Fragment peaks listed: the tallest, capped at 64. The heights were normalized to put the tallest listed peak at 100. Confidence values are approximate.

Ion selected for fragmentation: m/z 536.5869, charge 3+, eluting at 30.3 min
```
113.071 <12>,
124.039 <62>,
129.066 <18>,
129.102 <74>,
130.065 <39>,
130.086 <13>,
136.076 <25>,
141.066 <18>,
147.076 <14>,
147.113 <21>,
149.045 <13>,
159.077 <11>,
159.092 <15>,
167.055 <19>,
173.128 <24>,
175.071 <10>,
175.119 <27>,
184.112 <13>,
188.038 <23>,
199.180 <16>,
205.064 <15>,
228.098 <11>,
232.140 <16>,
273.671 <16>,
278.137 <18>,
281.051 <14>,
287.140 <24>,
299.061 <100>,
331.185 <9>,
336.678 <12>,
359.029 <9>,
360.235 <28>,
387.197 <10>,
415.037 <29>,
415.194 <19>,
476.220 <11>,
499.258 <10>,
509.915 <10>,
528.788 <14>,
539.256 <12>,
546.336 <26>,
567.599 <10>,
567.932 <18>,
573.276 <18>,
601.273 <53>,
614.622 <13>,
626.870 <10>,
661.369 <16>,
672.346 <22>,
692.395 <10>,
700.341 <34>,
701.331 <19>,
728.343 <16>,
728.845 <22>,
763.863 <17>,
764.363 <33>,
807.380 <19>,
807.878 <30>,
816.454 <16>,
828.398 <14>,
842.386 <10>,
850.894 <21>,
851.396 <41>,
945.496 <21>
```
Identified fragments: y1 = 147.113 | y7 = 807.380 | b4 = 476.220 | b5 = 573.276 | b5^2 = 287.140 | y1-H2O = 129.102 | y1-NH3 = 130.086 | y5-H2O = 601.273 | b5-H2O^2 = 278.137
Top hit: M(+15.99)EKAPIDTSDVEEK [90%]
Mods: oxidation on M1 | Molecular formula: C66H110N16O28S | Precursor mass error: -0.5 ppm | Bonds covered: 4 of 13 | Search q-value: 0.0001

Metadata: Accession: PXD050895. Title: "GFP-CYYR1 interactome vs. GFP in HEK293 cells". The sample was obtained from Homo sapiens. GFP-Trap pull-down from transfected HEK293 lysates, on-bead trypsin/LysC digestion, C18 StageTip desalting; nanoLC (50 cm C18, 91 min gradient) on Q Exactive HF-X, data-dependent top-20 HCD, label-free quantification. Experimental condition: strain: HEK293; material: cell lysate; extract: GFP-Trap affinity pull-down. Protein cleavage by trypsin. The mass spectrometer used was Q Exactive HF-X, with HCD as the fragmentation method.